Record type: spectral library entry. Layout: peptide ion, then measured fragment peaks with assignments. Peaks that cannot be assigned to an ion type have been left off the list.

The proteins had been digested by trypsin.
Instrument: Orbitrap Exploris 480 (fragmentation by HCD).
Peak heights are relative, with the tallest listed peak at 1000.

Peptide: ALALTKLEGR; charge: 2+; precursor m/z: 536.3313
    102.06 [72] (Imm-E)
    157.13 [545] (a2)
    175.12 [156] (y1)
    185.13 [665] (b2)
    232.14 [208] (y2)
    256.17 [547] (b3)
    301.69 [56] (y5^2)
    352.21 [103] (y6^2)
    361.18 [68] (y3)
    369.25 [59] (b4)
    408.75 [146] (y7^2)
    435.75 [62] (y8-NH3^2)
    444.27 [570] (y8^2)
    474.27 [347] (y4)
    500.81 [243] (y9^2)
    527.32 [62] (prec-H2O^2)
    602.37 [461] (y5)
    703.42 [1000] (y6)
    799.46 [215] (y7-NH3)
    816.50 [399] (y7)
    887.54 [759] (y8)
How sure: 0.99